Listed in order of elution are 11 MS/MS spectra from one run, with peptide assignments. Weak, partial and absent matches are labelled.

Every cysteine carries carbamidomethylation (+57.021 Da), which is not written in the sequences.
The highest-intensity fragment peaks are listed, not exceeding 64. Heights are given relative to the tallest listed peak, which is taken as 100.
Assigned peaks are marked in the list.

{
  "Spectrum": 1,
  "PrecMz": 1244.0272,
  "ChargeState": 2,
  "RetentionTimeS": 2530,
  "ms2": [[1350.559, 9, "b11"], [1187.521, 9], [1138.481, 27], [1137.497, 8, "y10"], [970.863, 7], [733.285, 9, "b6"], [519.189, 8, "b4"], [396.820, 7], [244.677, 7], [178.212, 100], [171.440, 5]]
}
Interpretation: DCKDVDECSLKPNMCGTAVCK
Estimated probability: 60%
Other contenders: other, probability 40%

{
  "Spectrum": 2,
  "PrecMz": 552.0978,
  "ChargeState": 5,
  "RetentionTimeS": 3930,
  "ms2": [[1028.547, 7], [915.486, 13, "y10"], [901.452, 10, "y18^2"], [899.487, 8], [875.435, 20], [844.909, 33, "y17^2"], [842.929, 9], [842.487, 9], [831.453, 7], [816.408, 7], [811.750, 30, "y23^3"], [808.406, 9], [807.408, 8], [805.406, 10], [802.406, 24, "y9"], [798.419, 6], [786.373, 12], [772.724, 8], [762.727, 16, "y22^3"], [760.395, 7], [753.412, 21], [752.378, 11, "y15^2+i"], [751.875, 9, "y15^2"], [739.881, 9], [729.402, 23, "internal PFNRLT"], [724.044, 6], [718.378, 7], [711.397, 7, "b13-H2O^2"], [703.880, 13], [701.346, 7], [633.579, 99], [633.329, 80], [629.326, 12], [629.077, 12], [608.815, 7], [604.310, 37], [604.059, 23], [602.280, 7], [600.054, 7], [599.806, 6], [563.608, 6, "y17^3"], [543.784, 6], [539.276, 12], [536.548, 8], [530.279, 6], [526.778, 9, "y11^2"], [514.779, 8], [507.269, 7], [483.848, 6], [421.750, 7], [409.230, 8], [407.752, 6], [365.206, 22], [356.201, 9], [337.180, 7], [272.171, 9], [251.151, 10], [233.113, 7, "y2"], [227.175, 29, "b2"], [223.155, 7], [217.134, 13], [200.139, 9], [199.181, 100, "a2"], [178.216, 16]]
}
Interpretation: IIPFNRLTIGEGQQHHLGGAKQAGDV
Estimated probability: 90%
Other contenders: none
Elemental formula: C121H194N38O36 | Precursor error: +0.3 ppm | Source protein: Fibrinogen gamma chain (FGG, F6UZ20) | Protein's organism: Macaca mulatta | Residues the ladder does not order: N5-T8, G10-E11, G12-H15, G18-G24, D25-V26

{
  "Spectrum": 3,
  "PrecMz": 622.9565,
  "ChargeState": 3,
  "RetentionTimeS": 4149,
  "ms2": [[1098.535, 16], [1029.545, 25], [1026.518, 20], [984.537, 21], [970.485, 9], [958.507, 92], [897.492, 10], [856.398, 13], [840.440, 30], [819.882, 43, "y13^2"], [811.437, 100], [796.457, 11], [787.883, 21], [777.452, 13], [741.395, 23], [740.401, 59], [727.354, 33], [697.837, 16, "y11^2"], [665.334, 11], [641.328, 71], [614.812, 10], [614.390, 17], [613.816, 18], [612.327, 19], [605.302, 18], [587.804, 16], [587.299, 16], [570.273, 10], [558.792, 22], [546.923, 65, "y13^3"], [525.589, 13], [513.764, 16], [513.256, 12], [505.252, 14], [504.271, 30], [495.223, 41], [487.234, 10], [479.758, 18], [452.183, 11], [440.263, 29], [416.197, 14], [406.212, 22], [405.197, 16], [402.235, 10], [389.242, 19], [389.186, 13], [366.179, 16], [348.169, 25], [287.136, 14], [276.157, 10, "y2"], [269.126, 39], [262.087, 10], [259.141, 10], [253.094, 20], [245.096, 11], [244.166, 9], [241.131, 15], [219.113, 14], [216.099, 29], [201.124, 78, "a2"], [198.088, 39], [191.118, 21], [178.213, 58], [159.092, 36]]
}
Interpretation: DIPM[+15.9949]NPMCIYRSPEK
Estimated probability: 50%
Other contenders: DIPMNPM[+15.9949]CIYRSPEK, probability 10%; other, probability 40%

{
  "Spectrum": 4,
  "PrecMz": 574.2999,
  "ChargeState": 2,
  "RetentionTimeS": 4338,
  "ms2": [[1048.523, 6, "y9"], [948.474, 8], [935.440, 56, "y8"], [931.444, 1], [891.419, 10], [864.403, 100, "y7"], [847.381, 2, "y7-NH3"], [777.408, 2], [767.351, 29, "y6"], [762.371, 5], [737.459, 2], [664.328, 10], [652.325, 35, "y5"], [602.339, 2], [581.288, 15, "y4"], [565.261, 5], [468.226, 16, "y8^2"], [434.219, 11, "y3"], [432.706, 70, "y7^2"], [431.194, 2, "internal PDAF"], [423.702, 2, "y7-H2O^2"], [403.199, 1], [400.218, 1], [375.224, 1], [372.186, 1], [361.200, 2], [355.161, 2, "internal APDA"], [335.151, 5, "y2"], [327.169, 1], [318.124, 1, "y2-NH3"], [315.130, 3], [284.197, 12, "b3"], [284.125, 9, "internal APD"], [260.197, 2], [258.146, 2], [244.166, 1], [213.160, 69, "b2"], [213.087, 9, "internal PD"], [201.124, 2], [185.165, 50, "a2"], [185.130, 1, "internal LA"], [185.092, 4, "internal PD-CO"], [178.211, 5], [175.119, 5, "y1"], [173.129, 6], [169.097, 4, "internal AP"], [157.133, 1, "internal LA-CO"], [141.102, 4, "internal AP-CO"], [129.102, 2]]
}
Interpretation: VLAPDAFVCR
Estimated probability: 99%
Other contenders: none
Elemental formula: C51H82N14O14S | Precursor error: -0.3 ppm | Residues the ladder does not order: none

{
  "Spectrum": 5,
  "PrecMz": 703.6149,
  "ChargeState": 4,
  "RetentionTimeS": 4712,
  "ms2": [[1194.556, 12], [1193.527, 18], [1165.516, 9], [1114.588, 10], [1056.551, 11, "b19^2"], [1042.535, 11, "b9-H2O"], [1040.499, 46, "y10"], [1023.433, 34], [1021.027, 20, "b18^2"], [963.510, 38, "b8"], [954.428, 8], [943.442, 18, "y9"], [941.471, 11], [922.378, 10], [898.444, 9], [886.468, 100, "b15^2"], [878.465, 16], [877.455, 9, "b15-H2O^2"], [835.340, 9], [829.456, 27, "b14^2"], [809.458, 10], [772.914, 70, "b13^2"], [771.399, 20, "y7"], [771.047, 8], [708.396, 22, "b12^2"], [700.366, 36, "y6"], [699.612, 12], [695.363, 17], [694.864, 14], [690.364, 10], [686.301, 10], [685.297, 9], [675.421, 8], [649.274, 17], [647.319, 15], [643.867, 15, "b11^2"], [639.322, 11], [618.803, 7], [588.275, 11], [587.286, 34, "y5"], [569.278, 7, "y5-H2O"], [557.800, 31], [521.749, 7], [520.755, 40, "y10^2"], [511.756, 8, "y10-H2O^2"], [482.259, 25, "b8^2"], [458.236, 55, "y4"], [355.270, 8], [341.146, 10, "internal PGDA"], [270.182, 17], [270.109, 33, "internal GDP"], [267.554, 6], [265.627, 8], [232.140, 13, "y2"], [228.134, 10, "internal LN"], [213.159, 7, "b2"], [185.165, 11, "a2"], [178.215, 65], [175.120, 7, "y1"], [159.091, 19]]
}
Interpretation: VIRREHGDPLIEELNPGDALEPEGR
Estimated probability: 99%
Other contenders: none
Elemental formula: C120H195N37O41 | Precursor error: -0.2 ppm | Residues the ladder does not order: V1-I2, R3-D8, P9-I11, G17-D18, P22-E23

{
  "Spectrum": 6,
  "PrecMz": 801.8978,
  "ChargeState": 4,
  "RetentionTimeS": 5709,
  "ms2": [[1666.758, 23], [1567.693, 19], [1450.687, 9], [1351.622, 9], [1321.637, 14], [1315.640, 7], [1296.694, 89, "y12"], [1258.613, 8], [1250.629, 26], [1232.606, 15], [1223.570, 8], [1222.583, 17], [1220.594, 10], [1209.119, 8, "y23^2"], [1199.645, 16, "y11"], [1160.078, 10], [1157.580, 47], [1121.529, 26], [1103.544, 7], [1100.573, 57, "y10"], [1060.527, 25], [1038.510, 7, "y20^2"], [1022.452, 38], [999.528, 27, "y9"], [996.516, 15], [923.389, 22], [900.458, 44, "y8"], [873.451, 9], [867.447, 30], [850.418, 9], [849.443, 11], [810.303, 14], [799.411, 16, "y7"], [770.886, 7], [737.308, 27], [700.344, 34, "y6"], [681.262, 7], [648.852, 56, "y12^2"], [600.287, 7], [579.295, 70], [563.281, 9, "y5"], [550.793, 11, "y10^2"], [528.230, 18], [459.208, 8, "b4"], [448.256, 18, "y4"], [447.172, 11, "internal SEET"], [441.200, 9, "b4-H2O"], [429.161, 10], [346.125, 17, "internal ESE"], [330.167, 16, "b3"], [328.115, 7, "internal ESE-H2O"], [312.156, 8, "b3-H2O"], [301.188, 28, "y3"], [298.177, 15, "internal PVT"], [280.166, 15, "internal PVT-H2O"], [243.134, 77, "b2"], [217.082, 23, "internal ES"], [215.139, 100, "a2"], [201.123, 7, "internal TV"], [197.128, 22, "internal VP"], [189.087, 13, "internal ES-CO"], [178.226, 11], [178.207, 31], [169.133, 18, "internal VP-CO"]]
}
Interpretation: LESEETVVLEAHDANGDVPVTVTVHDFPGK
Estimated probability: 99%
Other contenders: none
Elemental formula: C140H218N36O50 | Precursor error: -0.0 ppm | Residues the ladder does not order: L1-E2, E5-V7, V8-E10, A11-V18, P28-K30

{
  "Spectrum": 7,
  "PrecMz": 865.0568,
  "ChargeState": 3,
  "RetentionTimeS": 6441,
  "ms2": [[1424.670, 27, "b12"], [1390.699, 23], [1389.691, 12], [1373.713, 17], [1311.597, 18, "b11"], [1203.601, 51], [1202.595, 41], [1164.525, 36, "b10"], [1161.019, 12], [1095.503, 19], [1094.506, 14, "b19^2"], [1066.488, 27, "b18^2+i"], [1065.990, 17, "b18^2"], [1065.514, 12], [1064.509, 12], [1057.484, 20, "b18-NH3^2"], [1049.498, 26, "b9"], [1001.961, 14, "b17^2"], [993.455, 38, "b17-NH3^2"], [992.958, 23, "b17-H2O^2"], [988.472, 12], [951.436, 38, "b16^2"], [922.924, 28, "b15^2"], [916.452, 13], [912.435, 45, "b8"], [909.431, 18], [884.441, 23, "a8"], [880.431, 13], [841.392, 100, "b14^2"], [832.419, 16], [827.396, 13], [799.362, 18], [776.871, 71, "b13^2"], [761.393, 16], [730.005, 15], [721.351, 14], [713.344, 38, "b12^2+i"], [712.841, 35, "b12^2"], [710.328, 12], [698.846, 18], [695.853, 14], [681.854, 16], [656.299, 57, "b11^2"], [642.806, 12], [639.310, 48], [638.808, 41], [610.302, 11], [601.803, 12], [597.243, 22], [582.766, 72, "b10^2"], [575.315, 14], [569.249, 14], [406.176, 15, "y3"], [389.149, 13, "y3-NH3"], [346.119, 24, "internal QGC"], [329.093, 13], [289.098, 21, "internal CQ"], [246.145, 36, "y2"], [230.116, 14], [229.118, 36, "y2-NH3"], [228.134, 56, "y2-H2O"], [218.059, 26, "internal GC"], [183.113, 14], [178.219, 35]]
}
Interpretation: [-17.0265]-QRAACTQLHDFLQEYGTQGCQV
Estimated probability: 99%
Other contenders: none
Elemental formula: C109H165N33O37S2 | Precursor error: +0.0 ppm | Source protein: Uncharacterized protein (LOC723314, H9H2P7) | Protein's organism: Macaca mulatta | Residues the ladder does not order: Q1-L8, Q21-V22

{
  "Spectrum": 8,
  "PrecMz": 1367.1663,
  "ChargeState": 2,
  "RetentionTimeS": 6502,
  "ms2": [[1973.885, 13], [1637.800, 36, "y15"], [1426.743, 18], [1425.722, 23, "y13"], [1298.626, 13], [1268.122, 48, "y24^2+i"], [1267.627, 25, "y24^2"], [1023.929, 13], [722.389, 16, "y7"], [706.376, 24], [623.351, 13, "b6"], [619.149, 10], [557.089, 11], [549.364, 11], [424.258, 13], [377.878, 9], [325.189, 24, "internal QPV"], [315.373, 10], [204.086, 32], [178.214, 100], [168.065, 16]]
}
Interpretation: AQPVQVAEGSEPDGFWEALGGKAAYR
Estimated probability: 60%
Other contenders: other, probability 40%

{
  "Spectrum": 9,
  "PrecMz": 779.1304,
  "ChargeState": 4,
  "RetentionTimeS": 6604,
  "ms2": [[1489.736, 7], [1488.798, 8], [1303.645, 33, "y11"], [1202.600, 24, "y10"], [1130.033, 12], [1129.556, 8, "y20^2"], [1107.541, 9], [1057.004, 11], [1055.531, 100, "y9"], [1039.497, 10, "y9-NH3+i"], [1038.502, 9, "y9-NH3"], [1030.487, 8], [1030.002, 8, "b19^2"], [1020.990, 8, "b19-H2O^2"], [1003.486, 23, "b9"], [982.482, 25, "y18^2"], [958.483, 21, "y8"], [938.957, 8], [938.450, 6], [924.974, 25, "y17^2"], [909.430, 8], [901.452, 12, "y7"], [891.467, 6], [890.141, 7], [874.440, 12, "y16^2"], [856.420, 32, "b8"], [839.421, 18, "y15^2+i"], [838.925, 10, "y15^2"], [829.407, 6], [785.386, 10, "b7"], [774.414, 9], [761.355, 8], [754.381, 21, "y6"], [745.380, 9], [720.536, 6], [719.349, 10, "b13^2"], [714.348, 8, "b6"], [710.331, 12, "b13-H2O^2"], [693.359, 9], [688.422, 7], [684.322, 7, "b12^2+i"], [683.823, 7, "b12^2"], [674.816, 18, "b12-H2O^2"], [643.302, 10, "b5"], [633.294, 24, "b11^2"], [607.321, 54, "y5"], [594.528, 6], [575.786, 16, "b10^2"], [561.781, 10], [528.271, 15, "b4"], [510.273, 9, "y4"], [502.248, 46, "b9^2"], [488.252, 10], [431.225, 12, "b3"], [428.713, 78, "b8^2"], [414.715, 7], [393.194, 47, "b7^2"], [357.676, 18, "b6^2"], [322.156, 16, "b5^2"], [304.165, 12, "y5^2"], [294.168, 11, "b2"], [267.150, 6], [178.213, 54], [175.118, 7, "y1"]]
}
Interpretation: HRHPDAAAFFDTASTGKTFPGFFPSTFR
Estimated probability: 99%
Other contenders: none
Elemental formula: C145H201N39O39 | Precursor error: -0.6 ppm | Residues the ladder does not order: H1-R2, S14-K17, S25-F27

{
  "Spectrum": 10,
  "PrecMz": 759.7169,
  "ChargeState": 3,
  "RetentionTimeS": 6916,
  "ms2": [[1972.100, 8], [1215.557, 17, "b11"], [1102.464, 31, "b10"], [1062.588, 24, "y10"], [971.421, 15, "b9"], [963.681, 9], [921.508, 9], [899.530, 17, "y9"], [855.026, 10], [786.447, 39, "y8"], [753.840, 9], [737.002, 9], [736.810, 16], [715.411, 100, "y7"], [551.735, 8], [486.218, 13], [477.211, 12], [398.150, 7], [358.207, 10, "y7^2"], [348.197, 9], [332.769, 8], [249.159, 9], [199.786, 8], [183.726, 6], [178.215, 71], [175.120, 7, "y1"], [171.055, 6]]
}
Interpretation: LPQGCGEQTMIYLAPTLAASR
Estimated probability: 90%
Other contenders: none
Elemental formula: C98H161N27O31S2 | Precursor error: -0.2 ppm | Residues the ladder does not order: L1-T9, P15-S20

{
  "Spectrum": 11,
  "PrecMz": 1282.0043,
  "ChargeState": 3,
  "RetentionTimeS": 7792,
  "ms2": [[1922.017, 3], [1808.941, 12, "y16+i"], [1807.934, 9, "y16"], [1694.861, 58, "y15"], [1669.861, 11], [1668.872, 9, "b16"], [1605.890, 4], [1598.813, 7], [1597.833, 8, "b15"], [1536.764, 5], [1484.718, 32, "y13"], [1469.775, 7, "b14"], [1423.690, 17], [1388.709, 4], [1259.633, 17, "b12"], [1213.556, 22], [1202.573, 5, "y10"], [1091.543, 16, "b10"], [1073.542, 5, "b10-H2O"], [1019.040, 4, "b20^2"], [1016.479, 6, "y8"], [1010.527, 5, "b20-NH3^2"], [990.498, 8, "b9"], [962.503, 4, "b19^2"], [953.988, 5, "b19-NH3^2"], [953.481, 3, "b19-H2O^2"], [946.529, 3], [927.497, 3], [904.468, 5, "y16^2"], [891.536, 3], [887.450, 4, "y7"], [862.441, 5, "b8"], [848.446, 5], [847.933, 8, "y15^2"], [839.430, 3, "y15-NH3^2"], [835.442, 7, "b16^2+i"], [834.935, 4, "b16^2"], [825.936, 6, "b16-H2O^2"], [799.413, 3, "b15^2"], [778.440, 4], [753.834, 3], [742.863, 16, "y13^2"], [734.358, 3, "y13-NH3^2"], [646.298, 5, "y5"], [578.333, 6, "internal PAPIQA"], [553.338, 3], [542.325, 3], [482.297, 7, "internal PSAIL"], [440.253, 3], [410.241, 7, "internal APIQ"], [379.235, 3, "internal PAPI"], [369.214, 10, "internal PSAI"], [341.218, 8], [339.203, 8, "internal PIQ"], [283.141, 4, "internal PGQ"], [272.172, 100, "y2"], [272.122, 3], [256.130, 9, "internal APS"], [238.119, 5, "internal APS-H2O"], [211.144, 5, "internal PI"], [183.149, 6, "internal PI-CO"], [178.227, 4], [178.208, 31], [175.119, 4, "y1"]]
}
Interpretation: IKEATM[+15.9949]TAQTPAPIQAPSAILPLPGQSVEQLCVDPR
Estimated probability: 90%
Other contenders: none
Elemental formula: C167H279N45O54S2 | Precursor error: +0.0 ppm | Residues the ladder does not order: I1-A8, P11-A12, P13-I14, P17-A19, P22-L23, P24-Q26, S27-V28, Q30-L31, C32-D34

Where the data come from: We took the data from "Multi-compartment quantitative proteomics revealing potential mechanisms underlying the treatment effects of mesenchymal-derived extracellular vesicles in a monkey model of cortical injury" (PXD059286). The sample was taken from Macaca mulatta. Sample conditions: material: depleted plasma; health: cortical injury of primary motor cortex; time: 14 days after injury (before second infusion). Proteins were proteolysed with trypsin. The measurements used Orbitrap Fusion Lumos as the mass spectrometer and HCD for fragmentation.